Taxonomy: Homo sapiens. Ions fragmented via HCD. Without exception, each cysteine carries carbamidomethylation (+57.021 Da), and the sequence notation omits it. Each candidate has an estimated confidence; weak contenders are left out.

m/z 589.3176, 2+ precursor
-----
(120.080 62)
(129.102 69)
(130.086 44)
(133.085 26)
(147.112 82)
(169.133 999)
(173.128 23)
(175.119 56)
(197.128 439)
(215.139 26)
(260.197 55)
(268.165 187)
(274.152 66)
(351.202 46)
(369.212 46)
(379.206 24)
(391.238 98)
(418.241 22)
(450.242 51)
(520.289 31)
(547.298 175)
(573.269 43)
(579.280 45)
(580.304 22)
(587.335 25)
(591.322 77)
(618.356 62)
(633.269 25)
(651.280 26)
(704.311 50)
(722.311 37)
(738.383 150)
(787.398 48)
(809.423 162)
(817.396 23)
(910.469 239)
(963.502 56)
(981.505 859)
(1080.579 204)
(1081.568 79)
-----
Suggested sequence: PVATAFAEMLK
Assignment confidence: 99%
PTMs: none; Monoisotopic mass: 1176.6213 Da; Mass error: -0.5 ppm; Intensity explained: 81%; Bonds covered: 9 of 10; Measured neutral mass: 1176.621 Da; Order not shown by the fragments: A7-E8
Peak assignments:
-----
(120.080 62) = immonium F
(129.102 69) = y1-H2O
(130.086 44) = y1-NH3
(133.085 26) = ?
(147.112 82) = y1
(169.133 999) = a2
(173.128 23) = ?
(175.119 56) = ?
(197.128 439) = b2
(215.139 26) = ?
(260.197 55) = y2
(268.165 187) = b3
(274.152 66) = ?
(351.202 46) = b4-H2O
(369.212 46) = b4
(379.206 24) = ?
(391.238 98) = y3
(418.241 22) = ?
(450.242 51) = ?
(520.289 31) = ?
(547.298 175) = ?
(573.269 43) = ?
(579.280 45) = ?
(580.304 22) = ?
(587.335 25) = ?
(591.322 77) = y5
(618.356 62) = ?
(633.269 25) = ?
(651.280 26) = ?
(704.311 50) = ?
(722.311 37) = ?
(738.383 150) = y6
(787.398 48) = b8
(809.423 162) = y7
(817.396 23) = ?
(910.469 239) = y8
(963.502 56) = y9-H2O
(981.505 859) = y9
(1080.579 204) = y10
(1081.568 79) = ?
-----